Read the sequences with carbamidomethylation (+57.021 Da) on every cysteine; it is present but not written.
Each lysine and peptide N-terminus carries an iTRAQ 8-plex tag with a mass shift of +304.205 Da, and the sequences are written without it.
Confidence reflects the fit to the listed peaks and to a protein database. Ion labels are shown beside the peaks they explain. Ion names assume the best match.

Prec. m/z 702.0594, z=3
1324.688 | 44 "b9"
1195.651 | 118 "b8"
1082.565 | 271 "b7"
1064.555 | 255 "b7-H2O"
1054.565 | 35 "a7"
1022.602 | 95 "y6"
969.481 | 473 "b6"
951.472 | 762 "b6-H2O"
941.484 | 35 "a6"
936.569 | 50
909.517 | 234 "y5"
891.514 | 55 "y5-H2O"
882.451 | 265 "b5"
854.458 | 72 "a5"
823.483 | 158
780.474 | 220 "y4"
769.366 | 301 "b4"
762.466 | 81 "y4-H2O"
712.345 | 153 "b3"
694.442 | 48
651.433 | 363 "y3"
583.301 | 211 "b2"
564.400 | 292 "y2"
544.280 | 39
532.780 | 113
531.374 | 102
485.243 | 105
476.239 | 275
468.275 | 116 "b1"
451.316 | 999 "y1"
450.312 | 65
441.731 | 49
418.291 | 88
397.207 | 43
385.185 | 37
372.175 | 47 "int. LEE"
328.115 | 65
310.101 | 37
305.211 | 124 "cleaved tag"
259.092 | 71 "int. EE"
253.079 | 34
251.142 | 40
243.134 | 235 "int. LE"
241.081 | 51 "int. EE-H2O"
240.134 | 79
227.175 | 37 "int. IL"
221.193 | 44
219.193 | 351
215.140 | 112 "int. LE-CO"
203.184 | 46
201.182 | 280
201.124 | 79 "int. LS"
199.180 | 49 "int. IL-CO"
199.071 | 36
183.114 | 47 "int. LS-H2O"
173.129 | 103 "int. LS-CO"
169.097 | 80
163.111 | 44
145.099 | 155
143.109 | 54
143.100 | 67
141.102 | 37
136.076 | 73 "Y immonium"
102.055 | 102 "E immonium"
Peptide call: YDEGLSILEESLK - confident, 99%
PTMs: only the fixed ones; Mass error: +0.1 ppm; Explained intensity: 72%; Backbone bonds with an ion: 12 of 12; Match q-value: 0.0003; Protein match: Leucine-rich PPR motif-containing protein, mitochondrial (C7M84_015486, A0A423SQJ1); Taxon: Penaeus vannamei; Order not fixed by the main ion series: none

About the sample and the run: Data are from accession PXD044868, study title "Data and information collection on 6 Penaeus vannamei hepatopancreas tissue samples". This sample is of Penaeus vannamei origin. Sample conditions: material: hepatopancreas; treatment: white spot syndrome virus infection; time: 12 h post infection. Cleaved with trypsin. Instrument of acquisition: Q Exactive HF.